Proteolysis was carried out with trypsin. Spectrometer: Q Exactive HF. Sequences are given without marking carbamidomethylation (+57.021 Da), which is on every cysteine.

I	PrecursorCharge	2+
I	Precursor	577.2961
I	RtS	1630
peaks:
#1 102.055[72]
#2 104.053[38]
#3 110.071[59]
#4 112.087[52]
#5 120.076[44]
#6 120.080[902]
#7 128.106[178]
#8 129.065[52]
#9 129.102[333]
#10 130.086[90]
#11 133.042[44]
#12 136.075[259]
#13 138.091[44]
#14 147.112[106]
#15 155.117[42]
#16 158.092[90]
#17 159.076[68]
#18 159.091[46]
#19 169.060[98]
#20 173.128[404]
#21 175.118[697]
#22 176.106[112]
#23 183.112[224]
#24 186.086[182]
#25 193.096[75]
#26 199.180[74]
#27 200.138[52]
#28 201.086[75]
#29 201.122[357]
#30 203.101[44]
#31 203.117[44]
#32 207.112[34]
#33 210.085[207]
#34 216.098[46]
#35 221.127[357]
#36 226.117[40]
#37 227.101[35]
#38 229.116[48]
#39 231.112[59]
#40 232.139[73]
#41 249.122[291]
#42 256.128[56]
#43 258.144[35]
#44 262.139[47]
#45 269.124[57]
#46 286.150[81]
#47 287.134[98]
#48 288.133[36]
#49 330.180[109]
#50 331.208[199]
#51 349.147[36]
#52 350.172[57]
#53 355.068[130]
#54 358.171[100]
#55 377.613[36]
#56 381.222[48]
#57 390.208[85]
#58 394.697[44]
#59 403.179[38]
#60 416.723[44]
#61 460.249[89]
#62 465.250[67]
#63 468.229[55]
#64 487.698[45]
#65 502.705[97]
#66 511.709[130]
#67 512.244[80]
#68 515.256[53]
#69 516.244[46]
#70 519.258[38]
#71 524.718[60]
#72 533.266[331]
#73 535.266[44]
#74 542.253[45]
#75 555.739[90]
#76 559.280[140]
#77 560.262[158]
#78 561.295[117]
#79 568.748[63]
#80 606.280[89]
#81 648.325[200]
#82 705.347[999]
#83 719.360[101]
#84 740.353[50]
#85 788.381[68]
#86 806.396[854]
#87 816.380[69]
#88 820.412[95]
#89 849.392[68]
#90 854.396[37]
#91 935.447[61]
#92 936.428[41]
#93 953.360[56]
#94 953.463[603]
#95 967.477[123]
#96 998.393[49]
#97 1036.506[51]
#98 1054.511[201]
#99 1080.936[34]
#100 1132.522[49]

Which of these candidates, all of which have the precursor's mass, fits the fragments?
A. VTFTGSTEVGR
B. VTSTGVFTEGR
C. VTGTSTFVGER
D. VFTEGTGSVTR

The peptide is VTFTGSTEVGR (A). Per candidate, the matched b and y ions number 11 for A, 5 for B, 6 for C and 3 for D.

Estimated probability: 0.99
Peaks accounted for: 102.055 -> imm E, 112.087 -> imm R-17, 120.080 -> imm F, 158.092 -> y1-17, 159.076 -> int. TG, 173.128 -> a2, 175.118 -> y1, 183.112 -> b2-18, 201.122 -> b2, 221.127 -> int. TF-28, 229.116 -> int. EV, 231.112 -> int. TF-18, 232.139 -> y2, 249.122 -> int. TF, 330.180 -> b3-18, 331.208 -> y3, 350.172 -> int. TFT, 394.697 -> y8-18^2, 460.249 -> y4, 468.229 -> y9-18^2, 561.295 -> y5, 648.325 -> y6, 705.347 -> y7, 788.381 -> y8-18, 806.396 -> y8, 935.447 -> y9-18, 953.463 -> y9, 1036.506 -> y10-18, 1054.511 -> y10